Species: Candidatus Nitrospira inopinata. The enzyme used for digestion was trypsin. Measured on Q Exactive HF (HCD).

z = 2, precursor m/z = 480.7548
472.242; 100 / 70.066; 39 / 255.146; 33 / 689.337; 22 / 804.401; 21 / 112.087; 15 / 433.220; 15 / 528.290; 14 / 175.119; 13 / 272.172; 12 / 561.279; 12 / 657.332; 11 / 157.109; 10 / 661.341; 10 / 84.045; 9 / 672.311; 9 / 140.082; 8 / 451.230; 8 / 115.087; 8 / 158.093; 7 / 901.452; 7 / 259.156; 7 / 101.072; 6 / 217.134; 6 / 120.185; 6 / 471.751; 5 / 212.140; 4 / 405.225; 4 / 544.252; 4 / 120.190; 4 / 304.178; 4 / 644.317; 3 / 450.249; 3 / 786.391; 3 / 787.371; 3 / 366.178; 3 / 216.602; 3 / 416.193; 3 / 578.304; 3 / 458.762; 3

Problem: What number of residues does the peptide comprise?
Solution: It contains 7 residues.

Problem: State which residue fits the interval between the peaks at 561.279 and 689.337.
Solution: The two peaks differ by 128.058; this matches glutamine (Q), residue mass 128.059.

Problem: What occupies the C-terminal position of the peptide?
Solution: Arginine, R.

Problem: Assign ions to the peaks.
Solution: y1+ (175.119), y2+ (272.172), y4+ (528.290), y5+ (657.332), y6+ (804.401), b2+ (304.178), b3+ (433.220), b4+ (561.279), b5+ (689.337), b6+ (786.391), y1-H2O+ (157.109), y1-NH3+ (158.093), y2-NH3+ (255.146), y6-NH3+ (787.371), b3-NH3+ (416.193), b4-NH3+ (544.252), b5-NH3+ (672.311), a3+ (405.225), a5+ (661.341), prec-H2O++ (471.751), prec-NH3++ (472.242), Imm-P (70.066), Imm-E-H2O (84.045), Imm-Q (101.072), Imm-R-NH3 (112.087)

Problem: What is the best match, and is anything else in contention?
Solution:
1. RFEQQPR, confident

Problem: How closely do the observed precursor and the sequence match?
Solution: Since the calculated m/z is 480.7541, the error works out to +1.4 ppm.

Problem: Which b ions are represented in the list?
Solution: b2, b3, b4, b5 and b6.

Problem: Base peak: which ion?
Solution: The annotation at m/z 472.242 is prec-NH3++, which stands for the whole peptide after loss of ammonia.